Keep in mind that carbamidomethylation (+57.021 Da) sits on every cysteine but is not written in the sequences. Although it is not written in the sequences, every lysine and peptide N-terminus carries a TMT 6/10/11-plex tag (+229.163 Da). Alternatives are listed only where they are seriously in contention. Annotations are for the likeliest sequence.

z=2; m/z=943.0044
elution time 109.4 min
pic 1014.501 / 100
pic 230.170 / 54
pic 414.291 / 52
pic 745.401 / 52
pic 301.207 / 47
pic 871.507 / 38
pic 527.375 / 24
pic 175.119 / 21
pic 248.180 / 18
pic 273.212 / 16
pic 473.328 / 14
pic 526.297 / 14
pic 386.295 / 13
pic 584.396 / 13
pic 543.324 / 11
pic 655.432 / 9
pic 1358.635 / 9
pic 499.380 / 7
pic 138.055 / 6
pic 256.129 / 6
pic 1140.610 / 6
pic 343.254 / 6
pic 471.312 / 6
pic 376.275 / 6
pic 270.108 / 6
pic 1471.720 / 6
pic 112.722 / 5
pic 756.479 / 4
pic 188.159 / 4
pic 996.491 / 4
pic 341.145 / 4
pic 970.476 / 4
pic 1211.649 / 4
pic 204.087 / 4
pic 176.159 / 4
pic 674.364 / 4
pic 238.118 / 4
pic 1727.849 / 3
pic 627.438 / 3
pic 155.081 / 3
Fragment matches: 175.119 is y_1 +R, 543.324 is y_5, 674.364 is y_6 +M, 745.401 is y_7 +A, 1014.501 is y_10 +PGD, 1358.635 is y_14, 1471.720 is y_15 +I, 301.207 is b_1 +A, 414.291 is b_2 +L, 527.375 is b_3 +I, 584.396 is b_4 +G, 655.432 is b_5 +A, 756.479 is b_6 +T, 871.507 is b_7 +D, 1140.610 is b_10 +PGD, 1211.649 is b_11 +A, 526.297 is y_5-NH3, 996.491 is y_10-H2O, 273.212 is a_1, 386.295 is a_2, 499.380 is a_3, 627.438 is a_5, 155.081 is int(PG), 238.118 is int(PGT-H2O), 256.129 is int(PGT), 270.108 is int(DPG), 341.145 is int(PGDA), 230.170 is cleaved tag
Rank 1: ALIGATDPGDAMPGTIR (confidence 99%)
Formula: C78[13C]4H138N21[15N]O26S
Precursor mass error: -1.9 ppm
Backbone bonds with an ion: 11 of 16
Order not fixed by the main ion series: P8-D10, P13-I16

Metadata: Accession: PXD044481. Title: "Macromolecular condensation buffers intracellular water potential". Origin (species): Mus musculus. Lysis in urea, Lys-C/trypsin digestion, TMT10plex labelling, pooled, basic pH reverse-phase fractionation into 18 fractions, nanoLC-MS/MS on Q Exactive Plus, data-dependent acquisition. Conditions of this sample: material: primary lung fibroblasts; tmt channels: control, hypoosmotic, hyperosmotic, low temperature, high temperature (duplicates) mixed in one run. The protease here was trypsin. The fragmentation method was HCD.